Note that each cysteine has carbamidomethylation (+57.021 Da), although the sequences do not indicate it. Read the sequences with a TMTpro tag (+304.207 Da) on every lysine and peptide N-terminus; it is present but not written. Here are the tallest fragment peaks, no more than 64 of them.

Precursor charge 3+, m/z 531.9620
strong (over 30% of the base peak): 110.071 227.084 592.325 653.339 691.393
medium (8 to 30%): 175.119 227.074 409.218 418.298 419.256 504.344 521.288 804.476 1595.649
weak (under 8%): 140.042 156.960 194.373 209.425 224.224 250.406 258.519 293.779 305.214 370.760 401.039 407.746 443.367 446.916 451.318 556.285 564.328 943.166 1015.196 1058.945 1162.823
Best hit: SEAVLHPFFSR
P(correct): 99%
Runners-up: none close
Molecular formula: C68[13C]7H113N17[15N]2O19; Theoretical neutral mass: 1592.8636 Da; Precursor error: +0.4 ppm; Matched intensity: 62%; Backbone bonds with an ion: 8 of 10; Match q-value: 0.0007; Neutral mass: 1592.864 Da; Order not fixed by the main ion series: S1-E2, F9-S10
Peak annotations:
110.071 → immonium H
653.339 → y5
592.325 → b3
691.393 → b4
804.476 → b5
409.218 → y3
521.288 → b2
175.119 → y1
556.285 → y4
305.214 → intact tag
564.328 → a3

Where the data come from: The protease used was trypsin. The spectra were recorded on Orbitrap Exploris 480. Where isotope peaks gave a fragment's charge, it was converted to its singly charged m/z.